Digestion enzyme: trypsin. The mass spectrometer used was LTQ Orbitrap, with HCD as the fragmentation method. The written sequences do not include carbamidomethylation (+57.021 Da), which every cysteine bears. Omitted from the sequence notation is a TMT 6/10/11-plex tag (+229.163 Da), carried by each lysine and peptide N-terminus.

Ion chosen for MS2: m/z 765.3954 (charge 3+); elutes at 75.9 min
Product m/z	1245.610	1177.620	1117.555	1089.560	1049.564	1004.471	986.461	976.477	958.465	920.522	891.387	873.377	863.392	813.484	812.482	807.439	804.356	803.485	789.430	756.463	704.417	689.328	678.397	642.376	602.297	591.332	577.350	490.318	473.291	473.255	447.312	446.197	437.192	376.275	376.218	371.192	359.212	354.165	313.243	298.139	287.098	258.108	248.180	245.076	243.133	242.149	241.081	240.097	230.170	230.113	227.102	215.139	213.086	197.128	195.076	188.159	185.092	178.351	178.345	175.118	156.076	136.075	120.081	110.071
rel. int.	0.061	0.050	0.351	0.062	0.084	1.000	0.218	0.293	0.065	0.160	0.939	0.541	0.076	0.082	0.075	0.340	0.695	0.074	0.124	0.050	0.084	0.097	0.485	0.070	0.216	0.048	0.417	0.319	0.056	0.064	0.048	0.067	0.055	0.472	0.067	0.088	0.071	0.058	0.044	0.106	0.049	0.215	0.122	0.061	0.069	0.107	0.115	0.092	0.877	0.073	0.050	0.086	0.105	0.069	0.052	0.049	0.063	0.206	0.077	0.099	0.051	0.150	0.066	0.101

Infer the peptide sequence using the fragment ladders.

Charge 3+ and m/z 765.3954 put the neutral mass of the precursor at 2293.164 Da.

y series, C-terminal residue first, counted from water plus a proton (19.018):
y1 376.275: +357.257 = K(+229.16)
y2 490.318: +114.043 = N
y3 577.350: +87.032 = S
y4 678.397: +101.047 = T
y5 807.439: +129.042 = E
y6 920.522: +113.083 = L/I
y7 1049.564: +129.042 = E
y8 1177.620: +128.056 = Q
From the final y ion to the full peptide (MH+): 1116.55 = a stretch that the mass alone does not identify

Starting from a proton (1.007), the b series reads from the N-terminus:
b1 359.212: +358.205 = E with the terminal +229.16
b2 473.255: +114.043 = N
b3 602.297: +129.042 = E
b4 689.328: +87.031 = S
b5 804.356: +115.028 = D
b6 891.387: +87.031 = S
b7 1004.471: +113.084 = L/I
b8 1117.555: +113.084 = L/I
b9 1245.610: +128.055 = Q

Answer: the peptide is ENESDSLIQELETSNK, with calculated mass 2293.169 Da. The ladders do not distinguish L from I.

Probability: 99%
Fragment matches: 215.139 [int(EL-CO)]; 230.113 [int(QE-CO)]; 230.170 [tag ion]; 240.097 [int(QE-H2O)]; 242.149 [int(IQ)]; 243.133 [int(EL)]; 258.108 [int(QE)]; 359.212 [b1]; 371.192 [int(IQE)]; 376.275 [y1]; 473.255 [b2]; 473.291 [y2-NH3]; 490.318 [y2]; 577.350 [y3]; 602.297 [b3]; 678.397 [y4]; 689.328 [b4]; 789.430 [y5-H2O]; 804.356 [b5]; 807.439 [y5]; 863.392 [a6]; 873.377 [b6-H2O]; 891.387 [b6]; 920.522 [y6]; 976.477 [a7]; 986.461 [b7-H2O]; 1004.471 [b7]; 1049.564 [y7]; 1089.560 [a8]; 1117.555 [b8]; 1177.620 [y8]; 1245.610 [b9]